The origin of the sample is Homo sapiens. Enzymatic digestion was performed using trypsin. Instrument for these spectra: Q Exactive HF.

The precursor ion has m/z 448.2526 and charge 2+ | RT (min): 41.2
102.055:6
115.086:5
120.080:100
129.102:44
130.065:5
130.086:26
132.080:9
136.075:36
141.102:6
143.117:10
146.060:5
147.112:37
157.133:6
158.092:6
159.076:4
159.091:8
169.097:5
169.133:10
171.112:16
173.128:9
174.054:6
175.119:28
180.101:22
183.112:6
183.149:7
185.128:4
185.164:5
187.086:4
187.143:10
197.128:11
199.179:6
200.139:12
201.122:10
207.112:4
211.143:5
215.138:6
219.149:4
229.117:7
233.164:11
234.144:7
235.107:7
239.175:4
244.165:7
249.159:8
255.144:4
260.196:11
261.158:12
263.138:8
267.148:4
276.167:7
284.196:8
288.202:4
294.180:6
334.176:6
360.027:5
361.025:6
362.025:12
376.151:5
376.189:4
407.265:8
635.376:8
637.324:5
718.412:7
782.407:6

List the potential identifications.
LM(+15.99)N(+0.98)IFLK
Probability correct: 95%
Close rivals: none close

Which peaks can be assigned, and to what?
120.080 (immonium F), 129.102 (y1-H2O), 147.112 (y1), 130.086 (y1-NH3), 260.196 (y2), 197.128 (b2-CH4SO), 407.265 (y3), 635.376 (y5), 718.412 (y6-CH4SO), 782.407 (y6), 376.151 (b3)

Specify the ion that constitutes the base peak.
At m/z 120.080 the ion is immonium F, which denotes the immonium ion of phenylalanine.

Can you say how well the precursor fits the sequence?
The calculated m/z is 448.2515, so the error is +2.4 ppm.

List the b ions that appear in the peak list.
b3.

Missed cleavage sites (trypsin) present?
No missed cleavages.